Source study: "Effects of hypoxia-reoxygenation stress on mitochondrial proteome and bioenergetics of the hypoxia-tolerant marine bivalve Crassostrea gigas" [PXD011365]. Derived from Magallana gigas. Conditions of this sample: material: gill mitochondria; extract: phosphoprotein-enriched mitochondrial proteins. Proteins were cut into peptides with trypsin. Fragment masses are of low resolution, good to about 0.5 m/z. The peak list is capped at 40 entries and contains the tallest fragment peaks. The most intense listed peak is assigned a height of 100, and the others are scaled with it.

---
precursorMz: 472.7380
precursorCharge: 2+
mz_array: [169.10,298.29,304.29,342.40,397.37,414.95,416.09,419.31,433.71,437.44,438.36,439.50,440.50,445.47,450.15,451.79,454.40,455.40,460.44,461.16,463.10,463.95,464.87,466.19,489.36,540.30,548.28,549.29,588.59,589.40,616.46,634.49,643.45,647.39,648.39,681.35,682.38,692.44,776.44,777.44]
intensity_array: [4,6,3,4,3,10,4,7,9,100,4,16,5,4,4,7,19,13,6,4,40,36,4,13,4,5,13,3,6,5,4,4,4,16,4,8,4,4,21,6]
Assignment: APEVENSAK, very high, 99%
Theoretical neutral mass: 943.4611 Da; Precursor mass error: +0.4 ppm; Cleavages seen: 5 of 8; Stretches of unproven order: N6-K9
Assignments:
mz,ion
169.10,b2
298.29,b3
397.37,b4
419.31,y4
437.44,y8 2+
548.28,y5
549.29,y5 M+1
647.39,y6
648.39,y6 M+1
776.44,y7
777.44,y7 M+1